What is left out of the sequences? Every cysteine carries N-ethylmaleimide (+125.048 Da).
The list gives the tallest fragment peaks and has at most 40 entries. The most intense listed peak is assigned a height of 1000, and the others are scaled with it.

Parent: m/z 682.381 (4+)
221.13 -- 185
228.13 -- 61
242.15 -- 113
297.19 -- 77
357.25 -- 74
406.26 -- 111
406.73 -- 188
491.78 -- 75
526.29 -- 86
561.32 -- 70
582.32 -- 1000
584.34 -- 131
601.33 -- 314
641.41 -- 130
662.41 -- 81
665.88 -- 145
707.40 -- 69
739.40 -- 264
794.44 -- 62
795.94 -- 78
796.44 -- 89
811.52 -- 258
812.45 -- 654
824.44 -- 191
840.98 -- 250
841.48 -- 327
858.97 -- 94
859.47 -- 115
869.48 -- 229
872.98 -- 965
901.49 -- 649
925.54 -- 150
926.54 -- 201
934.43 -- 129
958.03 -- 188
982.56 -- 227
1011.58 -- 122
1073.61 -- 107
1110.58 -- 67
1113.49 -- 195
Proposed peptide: TGKPLSVELGPGIM(ox)GSIFDGIQRPLK (high, 99%)
PTMs: oxidation on M14
Monoisotopic mass: 2725.4837 Da
Matched intensity: 86%
Backbone bonds with an ion: 13 of 25
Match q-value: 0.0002
Source protein: V-type proton ATPase catalytic subunit A isoform 2 (Vha68-2, Q27331)
Residues the ladder does not order: T1-S6, V7-E8, G15-I17, G20-I21, Q22-R23, P24-K26
Matched peaks: 242.15 = internal-IQ, 357.25 = y3, 406.26 = y7^2+, 406.73 = b8^2+, 491.78 = b10^2+, 526.29 = internal-PLSVE, 582.32 = y16^3+, 584.34 = b6, 601.33 = y17^3+, 641.41 = y5, 665.88 = y12^2+, 707.40 = y13-CH4SO^2+, 739.40 = y13^2+, 794.44 = b8-H2O, 795.94 = y14^2+, 796.44 = y14^2+ M+1, 811.52 = y7, 812.45 = b8, 824.44 = y15^2+, 840.98 = y16-CH4SO^2+, 841.48 = y16-CH4SO^2+ M+1, 869.48 = y17-CH4SO^2+, 872.98 = y16^2+, 901.49 = y17^2+, 925.54 = b9, 926.54 = y8, 958.03 = y18^2+, 982.56 = b10, 1073.61 = y9

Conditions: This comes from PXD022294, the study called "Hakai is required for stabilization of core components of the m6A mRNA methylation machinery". This one is from Drosophila melanogaster. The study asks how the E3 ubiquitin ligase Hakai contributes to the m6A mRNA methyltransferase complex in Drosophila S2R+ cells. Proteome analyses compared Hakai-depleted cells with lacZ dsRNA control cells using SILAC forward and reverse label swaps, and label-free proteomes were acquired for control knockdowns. Experimental condition: strain: S2R+; material: cells; silac mix: Hakai knockdown (heavy) vs lacZ control knockdown (light), forward. For digestion, trypsin was used. Precursors were fragmented using HCD; instrument: Q Exactive Plus.